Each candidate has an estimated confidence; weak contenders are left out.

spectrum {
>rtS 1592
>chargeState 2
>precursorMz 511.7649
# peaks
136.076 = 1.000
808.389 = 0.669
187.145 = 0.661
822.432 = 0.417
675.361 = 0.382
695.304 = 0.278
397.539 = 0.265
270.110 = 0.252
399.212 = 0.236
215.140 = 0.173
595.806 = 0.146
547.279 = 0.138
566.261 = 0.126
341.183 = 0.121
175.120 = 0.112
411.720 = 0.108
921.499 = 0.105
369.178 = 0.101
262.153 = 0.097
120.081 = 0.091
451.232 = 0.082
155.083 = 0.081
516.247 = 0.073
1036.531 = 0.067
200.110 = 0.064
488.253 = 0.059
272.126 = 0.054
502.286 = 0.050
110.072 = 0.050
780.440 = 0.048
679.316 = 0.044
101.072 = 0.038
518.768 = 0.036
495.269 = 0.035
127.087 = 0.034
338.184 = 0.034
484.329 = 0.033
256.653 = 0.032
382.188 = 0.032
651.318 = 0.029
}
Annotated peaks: {"y_1": 175.120, "y_3": 451.232, "y_4": 566.261, "y_5": 695.304, "y_6": 808.389, "b_2": 215.140, "a_2": 187.145, "imm. F": 120.081}
Shortlist:
* TIIEDFER (99%)
Modified residues: none
Chemical formula: C45H71N11O16
Calculated mass: 1021.5080 Da
Error: +7.1 ppm
Intensity explained: 34%
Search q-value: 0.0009
Neutral mass: 1021.515 Da

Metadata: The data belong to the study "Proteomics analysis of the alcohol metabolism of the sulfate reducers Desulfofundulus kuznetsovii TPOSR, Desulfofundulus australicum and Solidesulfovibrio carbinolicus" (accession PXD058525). Digested with trypsin. Fragment spectra were generated by HCD and measured on Orbitrap Exploris 480.